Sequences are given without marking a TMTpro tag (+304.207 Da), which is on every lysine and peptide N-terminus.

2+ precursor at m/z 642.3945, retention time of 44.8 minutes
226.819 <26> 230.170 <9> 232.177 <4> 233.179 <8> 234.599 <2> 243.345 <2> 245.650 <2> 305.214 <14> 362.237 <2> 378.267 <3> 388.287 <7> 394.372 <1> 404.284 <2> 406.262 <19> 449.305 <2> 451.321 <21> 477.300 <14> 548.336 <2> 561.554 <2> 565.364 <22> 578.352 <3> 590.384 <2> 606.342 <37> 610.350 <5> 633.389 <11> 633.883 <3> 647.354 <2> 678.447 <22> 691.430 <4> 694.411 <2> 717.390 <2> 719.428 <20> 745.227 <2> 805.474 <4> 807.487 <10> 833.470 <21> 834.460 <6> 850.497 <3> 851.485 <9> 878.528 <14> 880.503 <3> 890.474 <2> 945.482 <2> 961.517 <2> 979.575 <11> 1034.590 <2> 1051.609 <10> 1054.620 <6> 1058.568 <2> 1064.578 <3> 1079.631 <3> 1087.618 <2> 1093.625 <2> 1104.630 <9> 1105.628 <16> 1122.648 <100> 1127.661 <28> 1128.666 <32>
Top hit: TALQ[Deamidated]GGK, very strong, 98%
PTMs: deamidation on Q4
Formula: C44[13C]14H100N10[15N]4O17
Error: +0.2 ppm
Matched intensity: 32%
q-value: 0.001
From protein: Methyl-accepting chemotaxis protein (trg, Q6MJZ4)
Location: 420-426
Species: Bdellovibrio bacteriovorus
Order taken from the database: none
Peak annotations: tag ion (305.214), a(1) (378.267), b(1) (406.262), a(2) (449.305), y(1) (451.321), b(2) (477.300), y(3)-NH3 (548.336), y(3) (565.364), b(3) (590.384), precursor-H2O++ (633.389), precursor-NH3++ (633.883), a(4) (691.430), y(4) (694.411), b(4) (719.428), a(6) (805.474), y(5) (807.487), b(6) (833.470), y(6) (878.528)

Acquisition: The protease here was trypsin. Instrument for these spectra: Orbitrap Fusion Lumos.